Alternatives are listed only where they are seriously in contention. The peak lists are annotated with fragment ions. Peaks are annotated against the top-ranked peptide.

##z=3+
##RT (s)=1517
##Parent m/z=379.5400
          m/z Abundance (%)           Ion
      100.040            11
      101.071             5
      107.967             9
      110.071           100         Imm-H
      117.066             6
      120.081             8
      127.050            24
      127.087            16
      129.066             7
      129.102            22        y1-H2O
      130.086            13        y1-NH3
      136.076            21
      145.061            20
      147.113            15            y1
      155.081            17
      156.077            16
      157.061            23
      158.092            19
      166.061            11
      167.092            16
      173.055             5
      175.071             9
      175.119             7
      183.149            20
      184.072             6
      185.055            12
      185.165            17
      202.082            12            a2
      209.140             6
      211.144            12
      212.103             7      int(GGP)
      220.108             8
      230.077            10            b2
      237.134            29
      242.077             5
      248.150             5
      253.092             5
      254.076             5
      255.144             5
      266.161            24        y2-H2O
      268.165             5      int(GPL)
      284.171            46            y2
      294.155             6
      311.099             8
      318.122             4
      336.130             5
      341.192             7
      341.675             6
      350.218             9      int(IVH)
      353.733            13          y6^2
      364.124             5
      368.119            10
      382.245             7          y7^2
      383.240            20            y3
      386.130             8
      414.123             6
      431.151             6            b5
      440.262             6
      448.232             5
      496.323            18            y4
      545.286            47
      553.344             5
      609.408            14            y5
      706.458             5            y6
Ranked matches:
1. (cam)-GDSGGPLIVHK (confidence 0.65)
2. another sequence or form (confidence 0.35)
Observed mass: 1135.598 Da

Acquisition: The biological material was derived from Mus musculus. Proteins were cut into peptides with trypsin. MS/MS acquired on Q Exactive.